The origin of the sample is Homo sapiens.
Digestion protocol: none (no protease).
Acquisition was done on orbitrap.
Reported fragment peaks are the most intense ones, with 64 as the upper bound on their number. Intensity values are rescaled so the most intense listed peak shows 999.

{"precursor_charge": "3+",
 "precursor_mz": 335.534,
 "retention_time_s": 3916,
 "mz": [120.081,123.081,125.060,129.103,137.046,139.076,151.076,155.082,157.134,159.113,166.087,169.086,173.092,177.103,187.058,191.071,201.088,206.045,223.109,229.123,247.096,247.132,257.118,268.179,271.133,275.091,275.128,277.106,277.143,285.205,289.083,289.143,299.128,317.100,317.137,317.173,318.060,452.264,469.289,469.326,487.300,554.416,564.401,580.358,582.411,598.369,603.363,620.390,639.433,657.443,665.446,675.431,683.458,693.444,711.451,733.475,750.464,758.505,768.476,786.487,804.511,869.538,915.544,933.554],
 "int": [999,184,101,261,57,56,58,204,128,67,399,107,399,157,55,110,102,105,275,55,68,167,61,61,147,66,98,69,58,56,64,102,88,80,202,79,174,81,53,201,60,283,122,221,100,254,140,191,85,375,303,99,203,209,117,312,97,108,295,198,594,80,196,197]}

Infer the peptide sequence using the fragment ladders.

Neutral precursor mass: 1003.580 Da, from m/z 335.534 at charge 3+.

y ions, from the C-terminus, starting at water plus a proton (19.018):
y1 166.087: +147.069 = F
y2 223.109: +57.022 = G
y ion 620.390: +397.281 = residues left unassigned
y ion 733.475: +113.085 = L/I
y ion 804.511: +71.036 = A
y ion 933.554: +129.043 = E
What is left from the last y ion to MH+: 71.03 = A

Putting the steps together: AEAL[gap 397.281]GF. This is not a full sequence. Read L as L or I.

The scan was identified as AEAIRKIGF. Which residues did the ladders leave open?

397.281 = RKI (calculated 397.280)
Its calculated mass is 1003.581 Da, and the precursor gives 1003.580.

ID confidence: high
Peaks accounted for: 120.081 (F immonium) | 804.511 (y7) | 173.092 (a2) | 166.087 (y1) | 733.475 (y6) | 223.109 (y2) | 469.326 (internal-AIRK) | 933.554 (y8) | 915.544 (y8-H2O) | 620.390 (y5) | 603.363 (y5-NH3) | 201.088 (b2)